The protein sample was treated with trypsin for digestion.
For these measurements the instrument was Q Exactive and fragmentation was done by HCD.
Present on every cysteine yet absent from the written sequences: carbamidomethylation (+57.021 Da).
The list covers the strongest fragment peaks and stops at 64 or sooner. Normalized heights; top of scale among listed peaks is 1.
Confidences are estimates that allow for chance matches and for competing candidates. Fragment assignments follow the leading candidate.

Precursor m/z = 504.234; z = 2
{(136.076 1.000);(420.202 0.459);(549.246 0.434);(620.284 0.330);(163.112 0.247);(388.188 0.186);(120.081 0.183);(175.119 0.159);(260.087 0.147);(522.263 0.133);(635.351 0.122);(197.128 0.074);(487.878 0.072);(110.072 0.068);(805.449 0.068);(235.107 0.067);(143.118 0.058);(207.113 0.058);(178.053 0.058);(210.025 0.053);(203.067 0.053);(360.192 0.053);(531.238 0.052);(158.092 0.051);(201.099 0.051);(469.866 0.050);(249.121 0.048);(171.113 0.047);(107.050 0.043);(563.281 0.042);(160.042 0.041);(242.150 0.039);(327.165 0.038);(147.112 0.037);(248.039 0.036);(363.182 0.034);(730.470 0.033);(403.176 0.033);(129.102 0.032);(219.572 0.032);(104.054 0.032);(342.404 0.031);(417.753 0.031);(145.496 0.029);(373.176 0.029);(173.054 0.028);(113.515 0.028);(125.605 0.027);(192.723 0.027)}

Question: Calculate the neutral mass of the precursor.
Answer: Result 1006.453 Da; calc: (m/z − 1.00728) × 2.

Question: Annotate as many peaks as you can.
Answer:
175.119,y1 +R
363.182,y3 +GM
420.202,y4 +G
549.246,y5 +E
620.284,y6 +A
388.188,b3 +[-17.0265]-QLY
158.092,y1-NH3
403.176,y4-NH3
531.238,y5-H2O
207.113,b2-H2O
197.128,a2
360.192,a3
235.107,int. YA
104.054,imm. M
136.076,imm. Y

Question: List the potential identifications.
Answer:
  [-17.0265]-QLYAEGGMR - 99%

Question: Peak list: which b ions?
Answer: b3.

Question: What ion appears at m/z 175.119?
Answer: m/z 175.119 = y1; the last residue (R), charge 1+.

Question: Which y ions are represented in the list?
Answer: y1, y3, y4, y5 and y6.

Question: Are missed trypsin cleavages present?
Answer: None.